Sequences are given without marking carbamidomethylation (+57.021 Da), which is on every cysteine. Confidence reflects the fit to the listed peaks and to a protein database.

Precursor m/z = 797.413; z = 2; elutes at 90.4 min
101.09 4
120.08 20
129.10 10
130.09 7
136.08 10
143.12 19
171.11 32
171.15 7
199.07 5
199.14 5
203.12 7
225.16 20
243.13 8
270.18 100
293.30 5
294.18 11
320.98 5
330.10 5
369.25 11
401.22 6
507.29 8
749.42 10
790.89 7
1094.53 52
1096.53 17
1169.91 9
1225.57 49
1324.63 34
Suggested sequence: GLVVMSEELENVFK
Confidence: confident, 99%
Could also be: none found
PTMs: none
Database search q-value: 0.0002
Protein match: Dynein heavy chain at 16F (Dhc16F, Q9VWZ3)
Taxon: Drosophila melanogaster
Measured neutral mass: 1592.811 Da
Order not shown by the fragments: G1-L2, S6-E8, L9-E10, N11-V12, F13-K14
Ions assigned: imm(F) 120.08, y1-H2O 129.10, y1-NH3 130.09, a2 143.12, b2 171.11, internal VV-CO 171.15, internal VV 199.14, internal EL 243.13, b3 270.18, y2 294.18, b4 369.25, y4 507.29, y6 749.42, y9 1094.53, y10 1225.57, y11 1324.63

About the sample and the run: This one is from Drosophila melanogaster. Recorded for this sample: strain: w1118; material: sperm from seminal vesicles; time: 7 days old; medium: cornmeal medium. Proteins were proteolysed with trypsin. Recorded on Q Exactive.